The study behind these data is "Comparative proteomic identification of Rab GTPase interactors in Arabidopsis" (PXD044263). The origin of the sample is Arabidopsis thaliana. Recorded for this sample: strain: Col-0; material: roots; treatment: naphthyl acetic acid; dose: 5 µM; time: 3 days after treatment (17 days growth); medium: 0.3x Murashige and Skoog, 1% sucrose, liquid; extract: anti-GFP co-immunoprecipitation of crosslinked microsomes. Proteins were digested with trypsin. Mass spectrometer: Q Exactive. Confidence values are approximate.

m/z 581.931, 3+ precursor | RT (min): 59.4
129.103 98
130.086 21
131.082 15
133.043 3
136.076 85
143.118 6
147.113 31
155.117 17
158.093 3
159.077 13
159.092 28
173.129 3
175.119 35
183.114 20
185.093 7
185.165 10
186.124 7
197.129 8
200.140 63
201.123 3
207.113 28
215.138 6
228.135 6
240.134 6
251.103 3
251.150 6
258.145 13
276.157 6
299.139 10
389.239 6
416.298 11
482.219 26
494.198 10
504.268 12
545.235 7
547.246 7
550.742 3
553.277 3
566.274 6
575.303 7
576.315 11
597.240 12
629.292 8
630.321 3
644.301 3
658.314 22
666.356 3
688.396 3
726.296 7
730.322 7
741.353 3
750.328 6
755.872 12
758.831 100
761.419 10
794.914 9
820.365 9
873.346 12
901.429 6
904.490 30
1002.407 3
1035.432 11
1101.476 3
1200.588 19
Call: NLGSDRVEFEDC(+57.02)FR, confident, 99%
Mods: carbamidomethylation on C12
Chemical formula: C73H110N22O26S
Calculated mass: 1742.7682 Da
Matched intensity: 32%
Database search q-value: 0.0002
Precursor neutral mass: 1742.771 Da
Stretches of unproven order: N1-L2, S4-D5, C12-F13
Fragment assignments: 133.043: Imm-C(cam), 158.093: y1-NH3, 175.119: y1, 200.140: a2, 228.135: b2, 240.134: internal-LGS-H2O, 258.145: internal-LGS, 482.219: y3, 597.240: y4, 629.292: y9^2, 726.296: y5, 730.322: y11^2, 750.328: y12-NH3^2, 758.831: y12^2, 873.346: y6, 1002.407: y7, 1101.476: y8